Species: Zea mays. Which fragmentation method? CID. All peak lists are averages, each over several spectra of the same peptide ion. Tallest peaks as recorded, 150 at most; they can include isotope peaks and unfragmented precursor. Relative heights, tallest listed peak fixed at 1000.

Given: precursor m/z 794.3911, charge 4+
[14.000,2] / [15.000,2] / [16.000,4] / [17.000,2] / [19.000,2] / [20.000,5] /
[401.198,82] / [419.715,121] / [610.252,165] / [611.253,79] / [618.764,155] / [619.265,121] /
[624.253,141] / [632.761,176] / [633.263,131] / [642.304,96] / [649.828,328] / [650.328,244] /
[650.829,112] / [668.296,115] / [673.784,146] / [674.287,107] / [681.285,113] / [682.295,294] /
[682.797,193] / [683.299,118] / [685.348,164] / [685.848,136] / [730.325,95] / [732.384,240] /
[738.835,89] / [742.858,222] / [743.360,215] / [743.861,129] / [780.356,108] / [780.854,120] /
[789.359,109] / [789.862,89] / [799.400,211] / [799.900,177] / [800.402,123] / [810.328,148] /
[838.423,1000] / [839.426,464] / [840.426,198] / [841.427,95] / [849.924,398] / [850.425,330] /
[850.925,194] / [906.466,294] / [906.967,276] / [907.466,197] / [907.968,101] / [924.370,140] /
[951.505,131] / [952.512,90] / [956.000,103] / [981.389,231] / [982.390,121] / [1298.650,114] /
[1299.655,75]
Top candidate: GHENATAENGPWVITLDAPSYIPVMQHAR, 99%
Modifications: none
Monoisotopic mass: 3173.5353 Da
Matched intensity: 94%
Marked peaks:
838.423  y7
839.426  y7 13C
849.924  y15++
850.425  y15++ 13C
649.828  y11++
682.295  b13++
906.466  y16++
906.967  y16++ 13C
650.328  y11++ 13C
981.389  b10
742.858  y13++
743.360  y13++ 13C
799.400  y14++
840.426  y7 13C2
907.466  y16++ 13C2
850.925  y15++ 13C2
682.797  b13++ 13C
799.900  y14++ 13C
632.761  b12++
610.252  b6
685.348  y12++
810.328  b8
673.784  b13-NH3++
624.253  b12-NH3++
924.370  b9
685.848  y12++ 13C
633.263  b12++ 13C
951.505  y8
743.861  y13++ 13C2
800.402  y14++ 13C2
982.390  b10 13C
419.715  y7++
780.854  b15-NH3++
683.299  b13++ 13C2
1298.650  y11
681.285  b7
650.829  y11++ 13C2
789.359  b15++
780.356  b15-H2O++
674.287  b13-NH3++ 13C
956.000  y17++
907.968  y16++ 13C3
642.304  y5
730.325  b14-NH3++
841.427  y7 13C3
952.512  y8 13C
789.862  b15++ 13C
738.835  b14++
401.198  int TLDA
611.253  b6 13C
1299.655  y11 13C